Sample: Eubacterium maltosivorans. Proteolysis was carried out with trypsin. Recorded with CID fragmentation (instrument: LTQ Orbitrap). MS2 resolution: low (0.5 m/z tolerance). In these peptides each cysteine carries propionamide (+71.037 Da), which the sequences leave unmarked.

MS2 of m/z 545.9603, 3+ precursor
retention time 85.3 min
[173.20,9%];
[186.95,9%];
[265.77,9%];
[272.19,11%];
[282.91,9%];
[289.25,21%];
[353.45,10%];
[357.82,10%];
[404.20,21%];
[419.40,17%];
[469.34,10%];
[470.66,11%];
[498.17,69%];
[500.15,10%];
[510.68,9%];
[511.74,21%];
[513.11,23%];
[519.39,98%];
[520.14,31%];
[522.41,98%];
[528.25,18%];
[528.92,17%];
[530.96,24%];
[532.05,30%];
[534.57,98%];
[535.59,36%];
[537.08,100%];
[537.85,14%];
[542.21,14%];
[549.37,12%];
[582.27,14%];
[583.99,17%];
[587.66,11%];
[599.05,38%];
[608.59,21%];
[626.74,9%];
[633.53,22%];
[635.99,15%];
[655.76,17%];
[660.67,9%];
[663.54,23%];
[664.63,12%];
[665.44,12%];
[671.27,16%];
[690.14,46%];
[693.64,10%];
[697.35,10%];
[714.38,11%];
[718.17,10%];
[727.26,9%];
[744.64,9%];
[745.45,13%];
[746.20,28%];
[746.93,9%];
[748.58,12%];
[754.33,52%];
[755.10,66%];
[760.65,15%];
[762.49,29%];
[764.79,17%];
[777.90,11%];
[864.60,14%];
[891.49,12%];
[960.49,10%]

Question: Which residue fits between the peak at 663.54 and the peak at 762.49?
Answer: The observed gap, 98.95, agrees with the residue mass of valine (V), 99.07.

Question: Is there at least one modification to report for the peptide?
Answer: None to report.

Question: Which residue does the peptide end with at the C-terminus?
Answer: Arginine, written R.

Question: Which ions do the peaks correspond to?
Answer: 272.19 y2 | 419.40 y3 | 663.54 y5 | 762.49 y6 | 519.39 y8^2 | 583.99 y9^2 | 633.53 y10^2 | 690.14 y11^2 | 754.33 y12^2 | 664.63 y5 M+1

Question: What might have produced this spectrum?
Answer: KEIVEFKVDEFPR - 0.99